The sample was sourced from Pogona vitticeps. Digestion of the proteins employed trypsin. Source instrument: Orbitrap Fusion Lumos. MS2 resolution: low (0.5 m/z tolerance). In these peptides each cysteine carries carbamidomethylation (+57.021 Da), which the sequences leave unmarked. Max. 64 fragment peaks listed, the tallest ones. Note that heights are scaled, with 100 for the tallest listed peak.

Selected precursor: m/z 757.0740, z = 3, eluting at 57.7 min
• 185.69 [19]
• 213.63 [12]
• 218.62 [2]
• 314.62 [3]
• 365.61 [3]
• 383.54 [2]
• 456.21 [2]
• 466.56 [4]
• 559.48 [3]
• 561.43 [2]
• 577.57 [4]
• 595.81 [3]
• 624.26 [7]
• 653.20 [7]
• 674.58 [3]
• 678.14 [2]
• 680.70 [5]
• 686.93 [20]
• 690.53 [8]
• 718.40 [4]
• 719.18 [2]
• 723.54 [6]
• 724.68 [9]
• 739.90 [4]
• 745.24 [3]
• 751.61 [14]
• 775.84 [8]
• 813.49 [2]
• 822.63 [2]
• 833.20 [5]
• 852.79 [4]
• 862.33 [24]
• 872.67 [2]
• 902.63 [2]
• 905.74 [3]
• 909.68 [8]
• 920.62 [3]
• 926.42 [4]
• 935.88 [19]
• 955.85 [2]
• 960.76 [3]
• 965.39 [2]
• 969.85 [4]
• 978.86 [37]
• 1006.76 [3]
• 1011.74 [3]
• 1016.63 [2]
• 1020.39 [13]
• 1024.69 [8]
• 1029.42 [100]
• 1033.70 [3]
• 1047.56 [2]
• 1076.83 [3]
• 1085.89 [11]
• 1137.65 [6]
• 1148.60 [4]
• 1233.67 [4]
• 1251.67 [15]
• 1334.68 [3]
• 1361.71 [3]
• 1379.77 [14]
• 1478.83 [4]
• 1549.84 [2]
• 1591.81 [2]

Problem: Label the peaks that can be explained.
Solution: 466.56 (y4) | 723.54 (y6 +KE) | 822.63 (y7 +V) | 909.68 (y8 +S) | 1024.69 (y9 +D) | 1137.65 (y10 +L) | 1251.67 (y11 +N) | 1379.77 (y12 +K) | 690.53 (y12^2) | 1478.83 (y13 +V) | 739.90 (y13^2) | 1549.84 (y14 +A) | 775.84 (y14^2) | 833.20 (y15^2 +D) | 978.86 (y18^2 +SFG) | 1029.42 (y19^2 +T) | 1085.89 (y20^2 +L) | 724.68 (b14^2) | 1006.76 (y9-H2O) | 1020.39 (y19-H2O^2) | 1076.83 (y20-H2O^2) | 872.67 (b9-H2O)

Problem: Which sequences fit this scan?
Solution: VLTSFGDAVKNLDSVKETFAK [confident, 99%]